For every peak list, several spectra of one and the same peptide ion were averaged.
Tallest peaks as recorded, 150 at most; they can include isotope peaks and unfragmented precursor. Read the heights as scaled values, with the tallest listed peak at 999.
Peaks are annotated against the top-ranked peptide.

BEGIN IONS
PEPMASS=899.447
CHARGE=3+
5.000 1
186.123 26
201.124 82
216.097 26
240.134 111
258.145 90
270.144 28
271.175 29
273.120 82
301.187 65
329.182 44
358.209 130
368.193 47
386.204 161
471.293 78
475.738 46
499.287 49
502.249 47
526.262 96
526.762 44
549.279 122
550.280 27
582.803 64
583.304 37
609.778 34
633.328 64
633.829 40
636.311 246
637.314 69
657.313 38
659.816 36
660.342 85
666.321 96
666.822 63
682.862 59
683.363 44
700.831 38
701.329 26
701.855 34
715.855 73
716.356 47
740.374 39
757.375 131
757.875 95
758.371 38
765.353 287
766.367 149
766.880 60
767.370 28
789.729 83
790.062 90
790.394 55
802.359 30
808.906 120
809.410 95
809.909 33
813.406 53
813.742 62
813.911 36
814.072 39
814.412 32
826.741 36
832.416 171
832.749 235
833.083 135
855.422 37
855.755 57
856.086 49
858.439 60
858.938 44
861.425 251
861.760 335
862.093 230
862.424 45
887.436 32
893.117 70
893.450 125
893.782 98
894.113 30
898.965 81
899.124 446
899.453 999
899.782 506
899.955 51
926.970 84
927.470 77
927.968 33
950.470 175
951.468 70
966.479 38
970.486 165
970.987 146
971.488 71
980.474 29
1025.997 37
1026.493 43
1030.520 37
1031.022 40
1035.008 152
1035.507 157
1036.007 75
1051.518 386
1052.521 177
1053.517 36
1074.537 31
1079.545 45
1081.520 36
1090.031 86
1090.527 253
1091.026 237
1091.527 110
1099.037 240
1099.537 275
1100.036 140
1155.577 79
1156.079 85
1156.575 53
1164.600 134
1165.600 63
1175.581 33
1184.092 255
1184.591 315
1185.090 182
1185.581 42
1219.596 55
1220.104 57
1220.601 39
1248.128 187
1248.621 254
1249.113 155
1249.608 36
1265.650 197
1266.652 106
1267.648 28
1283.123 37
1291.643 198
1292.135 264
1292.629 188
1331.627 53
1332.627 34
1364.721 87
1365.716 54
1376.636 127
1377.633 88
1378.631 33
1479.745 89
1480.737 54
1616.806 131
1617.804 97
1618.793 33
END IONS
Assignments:
* 201.124 = b2
* 216.097 = internal-SGA
* 240.134 = b3-H2O
* 258.145 = b3
* 273.120 = internal-SGAG
* 301.187 = a4
* 329.182 = b4
* 358.209 = a5
* 368.193 = b5-H2O
* 386.204 = b5
* 471.293 = a6
* 499.287 = b6
* 549.279 = y4
* 550.280 = y4 iso1
* 636.311 = y5
* 637.314 = y5 iso1
* 657.313 = b13-H2O²⁺
* 666.321 = b13²⁺
* 666.822 = b13²⁺ iso1
* 715.855 = b14²⁺
* 716.356 = b14²⁺ iso1
* 757.375 = b15-H2O²⁺
* 757.875 = b15-H2O²⁺ iso1
* 758.371 = b15-H2O²⁺ iso2
* 765.353 = y6
* 766.367 = y6 iso1
* 767.370 = y6 iso2
* 813.742 = y21³⁺
* 814.072 = y21³⁺ iso1
* 814.412 = y21³⁺ iso2
* 832.749 = y22³⁺
* 833.083 = y22³⁺ iso1
* 861.760 = y23³⁺
* 862.093 = y23³⁺ iso1
* 862.424 = y23³⁺ iso2
* 893.450 = parent-H2O³⁺
* 893.782 = parent-H2O³⁺ iso1
* 894.113 = parent-H2O³⁺ iso2
* 899.453 = parent³⁺
* 899.782 = parent³⁺ iso1
* 980.474 = b10
* 1074.537 = b20²⁺
* 1079.545 = b11
* 1090.527 = y18-H2O²⁺
* 1091.026 = y18-H2O²⁺ iso1
* 1091.527 = y18-H2O²⁺ iso2
* 1175.581 = y20-H2O²⁺
* 1283.123 = y23-H2O²⁺
* 1331.627 = b13
* 1332.627 = b13 iso1
Top hit: ISGAGIQESHVHDVTITK(+58.01)ESPNYR 99%
Chemical formula: C115H182N34O41 | Monoisotopic mass: 2695.3202 Da | Source protein: Inosine-5'-monophosphate dehydrogenase (guaB, P0ADG7) | Protein positions: 462-485 | Taxon: Escherichia coli

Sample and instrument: Derived from Escherichia coli. Fragmentation: HCD.